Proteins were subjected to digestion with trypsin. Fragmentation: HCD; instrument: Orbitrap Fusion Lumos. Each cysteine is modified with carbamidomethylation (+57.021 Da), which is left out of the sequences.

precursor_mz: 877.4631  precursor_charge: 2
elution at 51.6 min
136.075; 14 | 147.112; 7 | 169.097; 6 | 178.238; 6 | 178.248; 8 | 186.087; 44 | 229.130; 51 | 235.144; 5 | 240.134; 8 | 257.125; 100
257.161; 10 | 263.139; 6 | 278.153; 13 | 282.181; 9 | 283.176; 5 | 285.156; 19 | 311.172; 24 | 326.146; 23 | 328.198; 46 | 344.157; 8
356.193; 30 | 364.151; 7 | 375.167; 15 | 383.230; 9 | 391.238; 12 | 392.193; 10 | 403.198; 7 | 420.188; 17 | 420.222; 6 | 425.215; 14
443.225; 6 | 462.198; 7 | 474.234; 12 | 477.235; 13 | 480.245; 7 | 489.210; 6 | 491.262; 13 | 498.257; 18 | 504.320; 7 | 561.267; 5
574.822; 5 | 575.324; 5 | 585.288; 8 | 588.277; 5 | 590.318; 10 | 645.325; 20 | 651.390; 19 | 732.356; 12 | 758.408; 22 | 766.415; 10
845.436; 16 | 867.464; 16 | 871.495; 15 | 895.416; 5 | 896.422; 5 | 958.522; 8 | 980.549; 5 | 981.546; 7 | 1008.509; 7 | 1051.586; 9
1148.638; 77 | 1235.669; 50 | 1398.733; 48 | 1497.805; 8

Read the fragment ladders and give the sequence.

Charge 2+ and m/z 877.4631 put the neutral mass of the precursor at 1752.912 Da.

For the y series, read from the C-terminus and start from water plus a proton (19.018):
y1 147.112: +128.094 = K
y2 278.153: +131.041 = M
y3 391.238: +113.085 = L/I
y4 504.320: +113.082 = L/I
y5 651.390: +147.070 = F
y6 766.415: +115.025 = D
y7 867.464: +101.049 = T
y8 980.549: +113.085 = L/I
y9 1051.586: +71.037 = A
y10 1148.638: +97.052 = P
y11 1235.669: +87.031 = S
y12 1398.733: +163.064 = Y
y13 1497.805: +99.072 = V
Delta (MH+ - last y): 256.11 = a gap consistent with Q + Q

The b series goes from the N-terminus, and its starting value is a proton (1.007):
b? 186.087: +185.080 = a gap (could be A + N, or G + Q, in either order)
b? 257.125: +71.038 = A
b? 356.193: +99.068 = V

Together the steps give [gap 185.080]AVYSPALTDFLLMK, with each open stretch written as its mass. Each L may be isoleucine.

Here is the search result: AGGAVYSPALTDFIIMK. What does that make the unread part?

- AGG: calculated 185.080, observed 185.080
The whole peptide comes to 1752.912 Da, against 1752.912 measured.

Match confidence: 99%
Labelled peaks:
* 136.075 = immonium Y
* 147.112 = y1
* 169.097 = internal PA
* 186.087 = b3
* 229.130 = a4
* 235.144 = internal VY-CO
* 257.125 = b4
* 263.139 = internal VY
* 278.153 = y2
* 282.181 = internal PAL
* 285.156 = internal GGAV
* 328.198 = a5
* 356.193 = b5
* 364.151 = internal TDF
* 383.230 = internal PALT
* 391.238 = y3
* 477.235 = internal LTDF
* 498.257 = internal PALTD
* 504.320 = y4
* 574.822 = y10++
* 575.324 = y10++ iso1
* 588.277 = b7-H2O
* 645.325 = internal PALTDF
* 651.390 = y5
* 766.415 = y6
* 867.464 = y7
* 980.549 = y8
* 1051.586 = y9
* 1148.638 = y10
* 1235.669 = y11
* 1398.733 = y12
* 1497.805 = y13